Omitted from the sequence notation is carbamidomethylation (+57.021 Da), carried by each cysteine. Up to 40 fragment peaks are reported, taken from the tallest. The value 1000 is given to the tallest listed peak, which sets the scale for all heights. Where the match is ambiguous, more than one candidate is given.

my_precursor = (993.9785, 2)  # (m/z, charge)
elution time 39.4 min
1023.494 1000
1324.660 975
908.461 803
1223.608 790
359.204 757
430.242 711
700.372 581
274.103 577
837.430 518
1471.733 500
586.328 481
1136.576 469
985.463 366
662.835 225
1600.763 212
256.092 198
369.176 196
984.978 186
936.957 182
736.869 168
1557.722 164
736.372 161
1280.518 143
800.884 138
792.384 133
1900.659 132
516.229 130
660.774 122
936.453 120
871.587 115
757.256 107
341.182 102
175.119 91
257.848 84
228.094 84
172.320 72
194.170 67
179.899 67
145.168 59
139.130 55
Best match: DGTIEFTSIDAHNGVAPSR [confident]
PTMs: none | Elemental formula: C84H131N25O31 | Theoretical neutral mass: 1985.9443 Da | Precursor error: -0.9 ppm | Matched intensity: 90% | Protein: Serine/threonine-protein kinase VRK1 (VRK1, Q99986) | Observed mass: 1985.942 Da
Annotation: y1 = 175.119; b3-H2O = 256.092; b3 = 274.103; y3 = 359.204; b4-H2O = 369.176; y4 = 430.242; b5 = 516.229; y6 = 586.328; y13²⁺ = 662.835; y7 = 700.372; y14²⁺ = 736.372; y14²⁺ iso1 = 736.869; y15-NH3²⁺ = 792.384; y15²⁺ = 800.884; y8 = 837.430; y9 = 908.461; y18²⁺ = 936.453; y18²⁺ iso1 = 936.957; p-H2O²⁺ = 984.978; p-NH3²⁺ = 985.463; y10 = 1023.494; y11 = 1136.576; y12 = 1223.608; y13 = 1324.660; y14 = 1471.733; b15 = 1557.722; y15 = 1600.763

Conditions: Material from Homo sapiens was analysed. The experiment used HCD for fragmentation.